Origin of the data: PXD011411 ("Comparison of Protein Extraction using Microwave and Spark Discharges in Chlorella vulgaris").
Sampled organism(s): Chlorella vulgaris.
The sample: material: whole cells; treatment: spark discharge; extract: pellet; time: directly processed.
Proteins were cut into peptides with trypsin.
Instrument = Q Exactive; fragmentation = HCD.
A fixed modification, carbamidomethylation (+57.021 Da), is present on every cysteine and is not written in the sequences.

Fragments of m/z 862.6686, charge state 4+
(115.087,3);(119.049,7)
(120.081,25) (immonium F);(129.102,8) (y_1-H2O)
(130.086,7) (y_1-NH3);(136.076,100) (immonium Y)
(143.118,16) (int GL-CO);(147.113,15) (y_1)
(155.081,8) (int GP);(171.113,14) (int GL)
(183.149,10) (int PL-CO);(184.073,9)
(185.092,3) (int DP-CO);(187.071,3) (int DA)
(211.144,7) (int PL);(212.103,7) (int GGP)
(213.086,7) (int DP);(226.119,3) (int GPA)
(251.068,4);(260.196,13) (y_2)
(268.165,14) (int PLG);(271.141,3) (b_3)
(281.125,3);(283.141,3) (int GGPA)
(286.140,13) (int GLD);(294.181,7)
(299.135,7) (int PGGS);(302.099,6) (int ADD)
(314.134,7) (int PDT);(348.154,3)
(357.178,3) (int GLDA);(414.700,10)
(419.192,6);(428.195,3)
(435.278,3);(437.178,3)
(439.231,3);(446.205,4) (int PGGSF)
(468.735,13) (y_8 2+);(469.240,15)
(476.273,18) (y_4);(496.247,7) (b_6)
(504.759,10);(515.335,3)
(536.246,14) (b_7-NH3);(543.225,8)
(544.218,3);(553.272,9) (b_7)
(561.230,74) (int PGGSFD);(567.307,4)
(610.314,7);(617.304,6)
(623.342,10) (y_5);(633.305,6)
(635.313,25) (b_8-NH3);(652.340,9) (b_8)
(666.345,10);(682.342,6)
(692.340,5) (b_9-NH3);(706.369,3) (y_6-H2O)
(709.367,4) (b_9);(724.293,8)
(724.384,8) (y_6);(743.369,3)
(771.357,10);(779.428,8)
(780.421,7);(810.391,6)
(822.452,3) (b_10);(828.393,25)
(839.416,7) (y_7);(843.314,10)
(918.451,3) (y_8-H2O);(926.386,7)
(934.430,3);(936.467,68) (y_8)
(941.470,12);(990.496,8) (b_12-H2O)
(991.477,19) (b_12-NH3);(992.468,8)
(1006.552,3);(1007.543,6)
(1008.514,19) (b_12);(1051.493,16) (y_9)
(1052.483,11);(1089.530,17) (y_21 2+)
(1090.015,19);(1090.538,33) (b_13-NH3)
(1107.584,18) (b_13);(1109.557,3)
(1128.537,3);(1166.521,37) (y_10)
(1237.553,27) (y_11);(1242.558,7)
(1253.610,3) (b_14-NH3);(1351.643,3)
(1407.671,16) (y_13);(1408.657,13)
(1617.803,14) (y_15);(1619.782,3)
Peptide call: VNGGPAGVGLDAVYPGGSFDPLGLADDPDTFSELK (99%)
PTMs: none
Molecular formula: C154H231N37O53
Theoretical neutral mass: 3446.6518 Da
Intensity explained: 72%
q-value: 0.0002
From protein: Chlorophyll a-b binding protein, chloroplastic (D9Q98_006051, A0A9D4Z0X1)
Position in protein: 180-214
Order taken from the database: V1-G3, G4-A6, D11-A12, P15-D20, P21-L22, G23-L24, S32-E33